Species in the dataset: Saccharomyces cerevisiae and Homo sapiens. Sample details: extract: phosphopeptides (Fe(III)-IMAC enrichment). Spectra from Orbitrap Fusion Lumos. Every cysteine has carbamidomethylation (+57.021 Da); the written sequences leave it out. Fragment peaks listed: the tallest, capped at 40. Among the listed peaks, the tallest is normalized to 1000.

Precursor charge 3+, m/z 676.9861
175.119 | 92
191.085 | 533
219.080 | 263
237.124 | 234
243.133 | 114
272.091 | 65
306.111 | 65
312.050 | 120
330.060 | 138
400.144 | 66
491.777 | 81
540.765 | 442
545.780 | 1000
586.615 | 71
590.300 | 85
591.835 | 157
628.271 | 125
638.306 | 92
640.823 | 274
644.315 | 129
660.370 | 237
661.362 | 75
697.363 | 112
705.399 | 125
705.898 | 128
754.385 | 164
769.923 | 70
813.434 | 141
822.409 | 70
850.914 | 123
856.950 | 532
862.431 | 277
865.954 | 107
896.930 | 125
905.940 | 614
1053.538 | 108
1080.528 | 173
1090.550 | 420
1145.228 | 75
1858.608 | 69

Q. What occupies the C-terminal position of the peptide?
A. Arginine [R].

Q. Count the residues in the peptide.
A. 18 residues in total.

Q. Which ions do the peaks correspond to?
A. 175.119 -> y1; 660.370 -> y6; 1080.528 -> y9; 540.765 -> y9++; 590.300 -> y10++; 640.823 -> y11++; 697.363 -> y12++; 754.385 -> y13++; 862.431 -> y15++; 905.940 -> y16++; 219.080 -> b2; 306.111 -> b3; 491.777 -> y9-H3PO4++; 591.835 -> y11-H3PO4++; 705.399 -> y13-H3PO4++; 769.923 -> y14-H3PO4++; 813.434 -> y15-H3PO4++; 856.950 -> y16-H3PO4++; 896.930 -> y16-H2O++; 191.085 -> a2; 661.362 -> y6 isotope; 705.898 -> y13-H3PO4++ isotope

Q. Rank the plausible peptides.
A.
1) SMSSENITVPRS(ph)PTSLSR, probability 95%

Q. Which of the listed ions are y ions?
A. y1, y6, y9, y10, y11, y12, y13, y15 and y16.

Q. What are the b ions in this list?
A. b2 and b3.